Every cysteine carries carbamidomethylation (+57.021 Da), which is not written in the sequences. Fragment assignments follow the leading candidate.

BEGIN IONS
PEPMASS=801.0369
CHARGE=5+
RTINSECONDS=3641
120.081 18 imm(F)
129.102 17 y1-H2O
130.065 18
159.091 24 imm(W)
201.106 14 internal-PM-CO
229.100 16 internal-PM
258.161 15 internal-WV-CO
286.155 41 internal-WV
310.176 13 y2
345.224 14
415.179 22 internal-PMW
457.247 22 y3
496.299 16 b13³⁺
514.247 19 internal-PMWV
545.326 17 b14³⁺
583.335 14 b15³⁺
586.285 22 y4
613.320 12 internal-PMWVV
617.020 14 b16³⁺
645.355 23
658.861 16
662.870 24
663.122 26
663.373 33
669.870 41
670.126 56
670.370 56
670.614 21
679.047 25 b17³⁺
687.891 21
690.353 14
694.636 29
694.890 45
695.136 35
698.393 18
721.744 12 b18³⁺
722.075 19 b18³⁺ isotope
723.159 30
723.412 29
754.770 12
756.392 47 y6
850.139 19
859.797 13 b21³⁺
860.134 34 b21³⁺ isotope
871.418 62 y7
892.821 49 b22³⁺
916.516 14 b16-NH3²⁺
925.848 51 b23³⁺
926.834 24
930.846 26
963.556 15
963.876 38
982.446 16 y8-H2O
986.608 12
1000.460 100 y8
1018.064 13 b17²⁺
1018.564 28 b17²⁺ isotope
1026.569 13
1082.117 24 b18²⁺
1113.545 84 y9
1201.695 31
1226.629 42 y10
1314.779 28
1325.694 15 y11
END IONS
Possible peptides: {"RIREGYLVKKGSVFNTWKPMWVVLLEDGIEFYK": "99%"}
Mods: none | Error: +1.1 ppm | Explained intensity: 56% | From protein: Pleckstrin (PLEK, P08567) | Location: 5-37 | Organism: Homo sapiens | Residues the ladder does not order: R1-V13, P19-W21, G28-I29, Y32-K33

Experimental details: Sampled organism(s): Homo sapiens. Digestion enzyme: trypsin. Fragmentation mode: HCD.